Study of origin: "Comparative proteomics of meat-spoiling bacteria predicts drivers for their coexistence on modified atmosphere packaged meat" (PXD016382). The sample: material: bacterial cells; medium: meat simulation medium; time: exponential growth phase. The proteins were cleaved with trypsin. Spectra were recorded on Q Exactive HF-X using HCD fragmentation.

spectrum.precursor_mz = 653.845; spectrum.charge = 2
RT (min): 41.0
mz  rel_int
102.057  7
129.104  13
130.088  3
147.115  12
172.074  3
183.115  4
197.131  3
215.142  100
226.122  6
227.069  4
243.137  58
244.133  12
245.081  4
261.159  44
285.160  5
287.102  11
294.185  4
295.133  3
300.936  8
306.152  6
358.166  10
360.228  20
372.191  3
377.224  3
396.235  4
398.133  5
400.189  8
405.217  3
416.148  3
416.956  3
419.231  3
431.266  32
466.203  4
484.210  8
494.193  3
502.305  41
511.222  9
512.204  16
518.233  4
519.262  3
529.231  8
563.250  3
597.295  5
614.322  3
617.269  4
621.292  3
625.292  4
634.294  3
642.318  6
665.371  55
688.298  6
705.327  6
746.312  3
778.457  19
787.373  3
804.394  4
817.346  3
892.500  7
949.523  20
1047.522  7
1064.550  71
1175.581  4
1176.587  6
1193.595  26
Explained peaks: 147.115: y1 +K; 261.159: y2 +N; 360.228: y3 +V; 431.266: y4 +A; 502.305: y5 +A; 665.371: y6 +Y; 778.457: y7 +L; 892.500: y8 +N; 949.523: y9 +G; 1064.550: y10 +D; 1193.595: y11 +E; 597.295: y11++; 243.137: b2 +IE; 358.166: b3 +D; 529.231: b5 +GN; 642.318: b6 +L; 129.104: y1-H2O; 130.088: y1-NH3; 244.133: y2-NH3; 1047.522: y10-NH3; 1175.581: y11-H2O; 511.222: b5-H2O; 512.204: b5-NH3; 625.292: b6-NH3; 787.373: b7-H2O; 215.142: a2; 614.322: a6; 172.074: internal GN; 227.069: internal ED-H2O; 245.081: internal ED; 285.160: internal GNL; 287.102: internal DGN; 400.189: internal DGNL; 405.217: internal YAAV; 416.148: internal EDGN; 419.231: internal LYAA; 102.057: E immonium; 1176.587: y11-H2O M+1
Peptide matches: {"IEDGNLYAAVNK": "confident, 99%"}
Formula: C57H91N15O20 | Monoisotopic mass: 1305.6565 Da | Matched intensity: 86% | Bond coverage: 11 of 11 | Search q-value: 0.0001 | Species: Leuconostoc gasicomitatum | Order not fixed by the main ion series: none